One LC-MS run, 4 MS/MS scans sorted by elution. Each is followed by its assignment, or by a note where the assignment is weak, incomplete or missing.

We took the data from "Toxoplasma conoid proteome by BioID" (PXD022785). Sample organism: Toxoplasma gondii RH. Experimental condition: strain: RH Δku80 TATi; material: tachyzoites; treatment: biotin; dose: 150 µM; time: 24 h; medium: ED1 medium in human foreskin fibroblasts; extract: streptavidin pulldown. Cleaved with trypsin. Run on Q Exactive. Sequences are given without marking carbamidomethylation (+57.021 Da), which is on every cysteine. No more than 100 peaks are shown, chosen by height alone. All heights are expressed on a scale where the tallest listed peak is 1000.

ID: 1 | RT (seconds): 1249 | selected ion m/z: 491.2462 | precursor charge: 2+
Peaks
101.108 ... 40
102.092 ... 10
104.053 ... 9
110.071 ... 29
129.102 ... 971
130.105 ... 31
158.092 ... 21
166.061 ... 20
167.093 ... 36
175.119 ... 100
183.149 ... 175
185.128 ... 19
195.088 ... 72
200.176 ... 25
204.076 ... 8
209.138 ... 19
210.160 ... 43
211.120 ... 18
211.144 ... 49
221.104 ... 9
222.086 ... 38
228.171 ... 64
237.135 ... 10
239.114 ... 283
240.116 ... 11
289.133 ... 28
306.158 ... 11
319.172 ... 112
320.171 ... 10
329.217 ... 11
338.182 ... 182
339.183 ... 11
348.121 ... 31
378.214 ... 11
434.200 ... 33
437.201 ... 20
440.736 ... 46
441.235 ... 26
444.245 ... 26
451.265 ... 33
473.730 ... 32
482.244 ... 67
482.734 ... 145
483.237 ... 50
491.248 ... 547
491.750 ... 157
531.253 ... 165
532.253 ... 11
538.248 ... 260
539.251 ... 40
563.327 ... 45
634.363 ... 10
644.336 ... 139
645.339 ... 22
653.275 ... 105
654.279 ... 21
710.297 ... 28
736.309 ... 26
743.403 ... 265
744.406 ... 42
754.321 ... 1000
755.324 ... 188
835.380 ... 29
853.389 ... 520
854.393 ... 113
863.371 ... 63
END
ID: KVTDTMMR
Confidence: 99%
Modified residues: none
Calculated mass: 980.4783 Da
Matched peaks:
m/z 175.119: y1
m/z 306.158: y2
m/z 437.201: y3
m/z 538.248: y4
m/z 653.275: y5
m/z 754.321: y6
m/z 853.389: y7
m/z 228.171: b2
m/z 329.217: b3
m/z 444.245: b4
m/z 158.092: y1-NH3
m/z 289.133: y2-NH3
m/z 736.309: y6-H2O
m/z 835.380: y7-H2O
m/z 210.160: b2-H2O
m/z 211.144: b2-NH3
m/z 101.108: a1
m/z 200.176: a2
m/z 482.244: precursor-H2O^2+
m/z 482.734: precursor-NH3^2+
m/z 491.248: precursor^2+
m/z 348.121: int. DTM
m/z 104.053: M immonium
m/z 483.237: precursor-NH3^2+ isotope
m/z 491.750: precursor^2+ isotope
m/z 539.251: y4 isotope
m/z 654.279: y5 isotope
m/z 755.324: y6 isotope
m/z 854.393: y7 isotope
Probable second peptide in the scan: THVLPDGSR, 2+, precursor 491.26. Ions: b2 239.114, y3 319.172, b3 338.182, y4 434.200, b4 451.265, y5 531.253, y6 644.336, y7 743.403

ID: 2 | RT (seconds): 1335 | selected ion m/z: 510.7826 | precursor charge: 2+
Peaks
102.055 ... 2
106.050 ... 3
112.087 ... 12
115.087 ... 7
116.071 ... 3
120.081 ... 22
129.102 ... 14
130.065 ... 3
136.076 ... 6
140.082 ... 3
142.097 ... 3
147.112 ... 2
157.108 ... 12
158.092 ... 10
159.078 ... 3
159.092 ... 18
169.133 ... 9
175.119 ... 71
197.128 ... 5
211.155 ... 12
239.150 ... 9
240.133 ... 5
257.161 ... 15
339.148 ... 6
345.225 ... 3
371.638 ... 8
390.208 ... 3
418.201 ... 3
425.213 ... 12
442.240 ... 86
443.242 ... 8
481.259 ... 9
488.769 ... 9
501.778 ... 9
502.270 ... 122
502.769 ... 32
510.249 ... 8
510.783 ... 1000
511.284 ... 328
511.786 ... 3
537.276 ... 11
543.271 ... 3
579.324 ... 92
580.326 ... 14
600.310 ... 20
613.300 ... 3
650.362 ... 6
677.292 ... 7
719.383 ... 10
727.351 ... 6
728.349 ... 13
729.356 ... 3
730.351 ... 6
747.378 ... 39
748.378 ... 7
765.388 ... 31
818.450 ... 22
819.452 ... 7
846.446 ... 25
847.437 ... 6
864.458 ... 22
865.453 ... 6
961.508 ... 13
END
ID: RVADASVFR
Confidence: 65%
Other candidates: RVADASFVR, probability 35%
The peaks leave doubt about the order of one residue pair.
Matched peaks, taking the likeliest candidate:
m/z 175.119: y1
m/z 579.324: y5
m/z 765.388: y7
m/z 864.458: y8
m/z 442.240: b4
m/z 600.310: b6
m/z 846.446: b8
m/z 157.108: y1-H2O
m/z 158.092: y1-NH3
m/z 747.378: y7-H2O
m/z 847.437: y8-NH3
m/z 239.150: b2-NH3
m/z 425.213: b4-NH3
m/z 818.450: a8
m/z 501.778: precursor-H2O^2+
m/z 502.270: precursor-NH3^2+
m/z 510.783: precursor^2+
m/z 159.078: int. AS
m/z 112.087: R-NH3 immonium
m/z 120.081: F immonium
m/z 443.242: b4 isotope
m/z 502.769: precursor-NH3^2+ isotope
m/z 511.284: precursor^2+ isotope
m/z 511.786: precursor^2+ 2nd isotope
m/z 580.326: y5 isotope
m/z 748.378: y7-H2O isotope
m/z 819.452: a8 isotope

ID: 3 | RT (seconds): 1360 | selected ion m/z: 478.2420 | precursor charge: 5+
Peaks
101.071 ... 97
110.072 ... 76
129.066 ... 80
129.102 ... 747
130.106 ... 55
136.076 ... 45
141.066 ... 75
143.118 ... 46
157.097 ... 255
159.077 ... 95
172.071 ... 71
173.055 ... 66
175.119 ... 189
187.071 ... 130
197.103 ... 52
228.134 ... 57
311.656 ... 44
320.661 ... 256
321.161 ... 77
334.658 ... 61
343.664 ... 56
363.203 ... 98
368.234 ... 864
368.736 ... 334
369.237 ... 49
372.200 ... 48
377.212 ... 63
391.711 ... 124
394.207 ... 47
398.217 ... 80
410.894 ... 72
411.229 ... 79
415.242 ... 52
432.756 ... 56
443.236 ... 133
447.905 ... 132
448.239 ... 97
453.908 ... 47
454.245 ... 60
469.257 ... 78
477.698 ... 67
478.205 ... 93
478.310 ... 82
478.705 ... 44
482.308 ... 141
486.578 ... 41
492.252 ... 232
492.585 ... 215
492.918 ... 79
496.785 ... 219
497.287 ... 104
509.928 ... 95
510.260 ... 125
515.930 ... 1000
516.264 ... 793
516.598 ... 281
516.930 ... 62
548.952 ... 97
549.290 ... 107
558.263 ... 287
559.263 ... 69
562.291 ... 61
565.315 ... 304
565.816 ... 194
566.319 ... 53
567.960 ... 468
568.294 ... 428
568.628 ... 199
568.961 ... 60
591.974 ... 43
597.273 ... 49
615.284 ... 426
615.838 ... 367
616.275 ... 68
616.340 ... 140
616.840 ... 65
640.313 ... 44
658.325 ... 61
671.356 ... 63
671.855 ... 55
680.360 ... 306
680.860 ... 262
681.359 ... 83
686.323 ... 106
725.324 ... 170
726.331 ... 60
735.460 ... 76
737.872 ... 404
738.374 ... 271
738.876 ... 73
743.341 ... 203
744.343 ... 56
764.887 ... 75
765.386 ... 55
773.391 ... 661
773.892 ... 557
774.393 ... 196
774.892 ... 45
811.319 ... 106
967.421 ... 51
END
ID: GRGTADGAGVADETHQEPRPPLR
Confidence: 99%
Modified residues: none
Calculated mass: 2386.1738 Da
Matched peaks:
m/z 175.119: y1
m/z 482.308: y4
m/z 735.460: y6
m/z 368.234: y6^2+
m/z 432.756: y7^2+
m/z 496.785: y8^2+
m/z 565.315: y9^2+
m/z 377.212: y9^3+
m/z 615.838: y10^2+
m/z 410.894: y10^3+
m/z 680.360: y11^2+
m/z 453.908: y11^3+
m/z 737.872: y12^2+
m/z 492.252: y12^3+
m/z 773.391: y13^2+
m/z 515.930: y13^3+
m/z 548.952: y14^3+
m/z 567.960: y15^3+
m/z 372.200: b4
m/z 443.236: b5
m/z 558.263: b6
m/z 615.284: b7
m/z 686.323: b8
m/z 343.664: b8^2+
m/z 743.341: b9
m/z 671.356: y11-H2O^2+
m/z 197.103: b2-NH3
m/z 597.273: b7-H2O
m/z 334.658: b8-H2O^2+
m/z 415.242: a5
m/z 658.325: a8
m/z 129.066: int. GA
m/z 129.102: int. GV-CO
m/z 141.066: int. GT-H2O
m/z 157.097: int. GV
m/z 159.077: int. GT
m/z 173.055: int. DG
m/z 187.071: int. AD
m/z 228.134: int. AGV
m/z 101.071: Q immonium
m/z 110.072: H immonium
m/z 130.106: int. GV-CO isotope
m/z 368.736: y6^2+ isotope
m/z 369.237: y6^2+ 2nd isotope
m/z 411.229: y10^3+ isotope
m/z 454.245: y11^3+ isotope
m/z 492.585: y12^3+ isotope
m/z 492.918: y12^3+ 2nd isotope
m/z 497.287: y8^2+ isotope
m/z 516.264: y13^3+ isotope
m/z 516.598: y13^3+ 2nd isotope
m/z 516.930: y13^3+ 3rd isotope
m/z 549.290: y14^3+ isotope
m/z 559.263: b6 isotope
m/z 565.816: y9^2+ isotope
m/z 566.319: y9^2+ 2nd isotope
m/z 568.294: y15^3+ isotope
m/z 568.628: y15^3+ 2nd isotope
m/z 568.961: y15^3+ 3rd isotope
m/z 616.340: y10^2+ isotope
m/z 616.840: y10^2+ 2nd isotope
m/z 671.855: y11-H2O^2+ isotope
m/z 680.860: y11^2+ isotope
m/z 681.359: y11^2+ 2nd isotope
m/z 738.374: y12^2+ isotope
m/z 738.876: y12^2+ 2nd isotope
m/z 744.343: b9 isotope
m/z 773.892: y13^2+ isotope
m/z 774.393: y13^2+ 2nd isotope
m/z 774.892: y13^2+ 3rd isotope

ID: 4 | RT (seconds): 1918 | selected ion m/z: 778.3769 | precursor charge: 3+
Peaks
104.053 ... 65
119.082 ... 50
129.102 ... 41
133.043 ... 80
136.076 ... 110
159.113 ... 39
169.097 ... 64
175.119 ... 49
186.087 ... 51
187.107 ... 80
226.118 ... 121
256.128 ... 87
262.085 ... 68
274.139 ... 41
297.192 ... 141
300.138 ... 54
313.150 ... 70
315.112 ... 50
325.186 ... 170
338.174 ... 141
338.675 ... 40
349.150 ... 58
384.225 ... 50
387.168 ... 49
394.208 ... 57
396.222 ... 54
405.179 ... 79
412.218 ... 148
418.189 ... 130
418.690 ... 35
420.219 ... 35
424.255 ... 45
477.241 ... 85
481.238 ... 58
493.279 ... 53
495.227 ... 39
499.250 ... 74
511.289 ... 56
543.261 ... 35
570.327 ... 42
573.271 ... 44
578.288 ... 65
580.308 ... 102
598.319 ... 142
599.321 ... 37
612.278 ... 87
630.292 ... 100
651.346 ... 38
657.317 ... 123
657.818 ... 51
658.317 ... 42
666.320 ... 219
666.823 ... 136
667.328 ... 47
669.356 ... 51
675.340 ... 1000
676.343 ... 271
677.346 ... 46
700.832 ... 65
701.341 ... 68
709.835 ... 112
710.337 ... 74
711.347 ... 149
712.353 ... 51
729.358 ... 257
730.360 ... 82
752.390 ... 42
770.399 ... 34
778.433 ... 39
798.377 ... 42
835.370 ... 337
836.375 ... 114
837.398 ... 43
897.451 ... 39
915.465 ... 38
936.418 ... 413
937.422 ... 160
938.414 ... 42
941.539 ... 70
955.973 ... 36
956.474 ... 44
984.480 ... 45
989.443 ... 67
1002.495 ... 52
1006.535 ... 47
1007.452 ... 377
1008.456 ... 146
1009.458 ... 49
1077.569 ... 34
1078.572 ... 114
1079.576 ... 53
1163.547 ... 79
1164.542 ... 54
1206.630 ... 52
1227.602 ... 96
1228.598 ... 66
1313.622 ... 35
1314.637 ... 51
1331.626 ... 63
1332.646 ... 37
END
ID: VSMSPAGVSVSPAGVATCPTGSTGR
Confidence: 99%
Modified residues: only the fixed ones
Calculated mass: 2332.1151 Da
Matched peaks:
m/z 175.119: y1
m/z 420.219: y4
m/z 477.241: y5
m/z 578.288: y6
m/z 675.340: y7
m/z 338.174: y7^2+
m/z 835.370: y8
m/z 418.189: y8^2+
m/z 936.418: y9
m/z 1007.452: y10
m/z 1163.547: y12
m/z 1331.626: y14
m/z 666.320: y14^2+
m/z 709.835: y15^2+
m/z 187.107: b2
m/z 405.179: b4
m/z 573.271: b6
m/z 630.292: b7
m/z 729.358: b8
m/z 915.465: b10
m/z 1002.495: b11
m/z 1227.602: b14
m/z 989.443: y10-H2O
m/z 495.227: y10-H2O^2+
m/z 1313.622: y14-H2O
m/z 657.317: y14-H2O^2+
m/z 700.832: y15-H2O^2+
m/z 955.973: y21-H2O^2+
m/z 169.097: b2-H2O
m/z 300.138: b3-H2O
m/z 387.168: b4-H2O
m/z 612.278: b7-H2O
m/z 711.347: b8-H2O
m/z 798.377: b9-H2O
m/z 897.451: b10-H2O
m/z 984.480: b11-H2O
m/z 159.113: a2
m/z 226.118: int. PAG
m/z 256.128: int. SPA
m/z 262.085: int. TC
m/z 274.139: int. SVS
m/z 313.150: int. SPAG
m/z 325.186: int. PAGV
m/z 396.222: int. PAGVA
m/z 412.218: int. PAGVS
m/z 511.289: int. PAGVSV
m/z 104.053: M immonium
m/z 133.043: C(cam) immonium
m/z 338.675: y7^2+ isotope
m/z 418.690: y8^2+ isotope
m/z 657.818: y14-H2O^2+ isotope
m/z 658.317: y14-H2O^2+ 2nd isotope
m/z 666.823: y14^2+ isotope
m/z 667.328: y14^2+ 2nd isotope
m/z 676.343: y7 isotope
m/z 677.346: y7 2nd isotope
m/z 710.337: y15^2+ isotope
m/z 712.353: b8-H2O isotope
m/z 730.360: b8 isotope
m/z 836.375: y8 isotope
m/z 937.422: y9 isotope
m/z 956.474: y21-H2O^2+ isotope
m/z 1008.456: y10 isotope
m/z 1009.458: y10 2nd isotope
m/z 1164.542: y12 isotope
m/z 1228.598: b14 isotope